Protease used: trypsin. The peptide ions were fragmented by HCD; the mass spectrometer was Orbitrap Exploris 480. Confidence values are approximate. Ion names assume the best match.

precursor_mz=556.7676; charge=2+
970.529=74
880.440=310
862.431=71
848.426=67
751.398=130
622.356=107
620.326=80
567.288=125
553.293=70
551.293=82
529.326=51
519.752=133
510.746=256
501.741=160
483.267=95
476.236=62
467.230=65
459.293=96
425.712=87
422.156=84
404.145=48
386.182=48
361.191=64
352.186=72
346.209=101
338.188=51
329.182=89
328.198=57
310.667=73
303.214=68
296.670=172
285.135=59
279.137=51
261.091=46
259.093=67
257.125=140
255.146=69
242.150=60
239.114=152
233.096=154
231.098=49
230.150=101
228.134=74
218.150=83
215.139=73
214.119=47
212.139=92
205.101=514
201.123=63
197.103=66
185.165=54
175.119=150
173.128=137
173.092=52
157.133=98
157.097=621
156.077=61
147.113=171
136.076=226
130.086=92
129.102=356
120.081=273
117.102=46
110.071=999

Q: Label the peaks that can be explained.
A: 147.113 is y1, 218.150 is y2, 346.209 is y3, 459.293 is y4, 230.150 is y4^2, 622.356 is y5, 751.398 is y6, 880.440 is y7, 233.096 is b2, 129.102 is y1-H2O, 130.086 is y1-NH3, 201.123 is y2-NH3, 328.198 is y3-H2O, 329.182 is y3-NH3, 862.431 is y7-H2O, 205.101 is a2, 404.145 is internal EEY-H2O, 422.156 is internal EEY, 136.076 is imm Y

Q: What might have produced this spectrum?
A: TMEEYLQAK
ID confidence: 99%